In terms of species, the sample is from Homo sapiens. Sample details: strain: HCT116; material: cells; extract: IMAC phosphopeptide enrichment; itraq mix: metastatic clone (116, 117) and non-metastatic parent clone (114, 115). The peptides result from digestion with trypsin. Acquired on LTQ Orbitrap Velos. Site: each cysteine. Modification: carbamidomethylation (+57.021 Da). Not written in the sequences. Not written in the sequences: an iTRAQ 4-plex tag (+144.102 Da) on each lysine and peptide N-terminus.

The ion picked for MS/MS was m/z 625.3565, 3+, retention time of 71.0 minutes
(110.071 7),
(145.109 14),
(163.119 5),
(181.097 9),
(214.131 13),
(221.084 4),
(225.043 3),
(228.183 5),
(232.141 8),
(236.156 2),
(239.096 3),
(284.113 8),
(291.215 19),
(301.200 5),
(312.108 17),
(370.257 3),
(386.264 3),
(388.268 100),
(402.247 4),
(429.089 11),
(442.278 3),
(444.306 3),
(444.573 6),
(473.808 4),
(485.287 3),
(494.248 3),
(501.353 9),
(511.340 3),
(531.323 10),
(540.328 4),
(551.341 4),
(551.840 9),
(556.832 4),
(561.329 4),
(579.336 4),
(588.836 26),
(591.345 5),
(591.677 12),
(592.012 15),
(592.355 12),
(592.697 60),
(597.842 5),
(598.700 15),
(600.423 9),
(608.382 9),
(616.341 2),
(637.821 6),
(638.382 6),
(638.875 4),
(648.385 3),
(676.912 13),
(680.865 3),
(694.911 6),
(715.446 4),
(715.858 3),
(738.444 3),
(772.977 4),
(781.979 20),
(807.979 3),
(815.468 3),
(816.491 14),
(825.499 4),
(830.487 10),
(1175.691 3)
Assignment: S(+79.97)PLHIKDDVLPK - 0.99
Mods: phosphorylation on S1
Elemental formula: C74[13C]9H141N19[15N]3O24P
Precursor error: +2.0 ppm
Intensity explained: 62%
Cleavages seen: 9 of 11
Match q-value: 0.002
Protein: Telomere-associated protein RIF1 (RIF1, Q5UIP0)
Residues: 1454-1465
Neutral mass: 1873.048 Da
Ions assigned:
(110.071 7) H immonium,
(145.109 14) cleaved tag,
(163.119 5) ?,
(181.097 9) ?,
(214.131 13) ?,
(221.084 4) ?,
(225.043 3) ?,
(228.183 5) ?,
(232.141 8) ?,
(236.156 2) ?,
(239.096 3) ?,
(284.113 8) a1+,
(291.215 19) y1+,
(301.200 5) ?,
(312.108 17) b1+,
(370.257 3) y2-H2O+,
(386.264 3) ?,
(388.268 100) y2+,
(402.247 4) ?,
(429.089 11) ?,
(442.278 3) ?,
(444.306 3) ?,
(444.573 6) ?,
(473.808 4) b6-H3PO4++,
(485.287 3) ?,
(494.248 3) a3+,
(501.353 9) y3+,
(511.340 3) ?,
(531.323 10) b7-H3PO4++,
(540.328 4) ?,
(551.341 4) ?,
(551.840 9) y7++,
(556.832 4) ?,
(561.329 4) b4-H3PO4+,
(579.336 4) ?,
(588.836 26) b8-H3PO4++,
(591.345 5) ?,
(591.677 12) ?,
(592.012 15) ?,
(592.355 12) ?,
(592.697 60) parent-H3PO4+++,
(597.842 5) ?,
(598.700 15) ?,
(600.423 9) y4+,
(608.382 9) y8++,
(616.341 2) IKDD internal,
(637.821 6) b8++,
(638.382 6) HIKD internal,
(638.875 4) ?,
(648.385 3) ?,
(676.912 13) y9++,
(680.865 3) ?,
(694.911 6) b10-H3PO4++,
(715.446 4) y5+,
(715.858 3) ?,
(738.444 3) ?,
(772.977 4) y11-H2O++,
(781.979 20) y11++,
(807.979 3) ?,
(815.468 3) ?,
(816.491 14) ?,
(825.499 4) ?,
(830.487 10) ?,
(1175.691 3) ?